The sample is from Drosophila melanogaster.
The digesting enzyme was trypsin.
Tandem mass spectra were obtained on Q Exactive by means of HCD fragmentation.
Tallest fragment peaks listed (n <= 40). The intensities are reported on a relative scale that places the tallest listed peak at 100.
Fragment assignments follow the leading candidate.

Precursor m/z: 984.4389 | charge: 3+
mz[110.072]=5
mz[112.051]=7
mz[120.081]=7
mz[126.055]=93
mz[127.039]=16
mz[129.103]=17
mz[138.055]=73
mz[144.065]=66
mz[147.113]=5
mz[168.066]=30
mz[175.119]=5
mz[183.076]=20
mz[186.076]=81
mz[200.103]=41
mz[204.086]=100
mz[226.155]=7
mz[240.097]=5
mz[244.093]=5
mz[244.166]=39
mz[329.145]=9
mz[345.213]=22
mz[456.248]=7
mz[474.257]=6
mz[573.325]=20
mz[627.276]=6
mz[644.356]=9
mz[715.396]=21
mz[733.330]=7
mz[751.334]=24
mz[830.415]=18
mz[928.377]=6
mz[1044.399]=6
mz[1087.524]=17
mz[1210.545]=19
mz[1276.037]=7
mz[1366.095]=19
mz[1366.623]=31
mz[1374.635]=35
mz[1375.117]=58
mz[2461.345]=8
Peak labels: y1 = 147.113; y2 = 244.166; y3 = 345.213; y4 = 474.257; y5 = 573.325; y6 = 644.356; y7 = 715.396; y8 = 830.415; y10 = 1087.524; y22^2 = 1210.545; b2 = 200.103; b3 = 329.145; b7 = 751.334; y1-H2O = 129.103; y2-H2O = 226.155; y4-H2O = 456.248; b2-NH3 = 183.076; b7-H2O = 733.330; HexNAc fragment oxonium = 138.055; HexNAc fragment oxonium = 144.065; HexNAc-2H2O oxonium = 168.066; HexNAc-H2O oxonium = 186.076; HexNAc oxonium = 204.086; Y0^2 = 1374.635; int. EN = 244.093; imm H = 110.072
Sequence: AQEPTSHPAENENQQEQDAAVETPK plus O-linked sugar of composition HexNAc1 (+203.079 Da), site not determined
How sure: high, 90%
Lower-ranked matches: none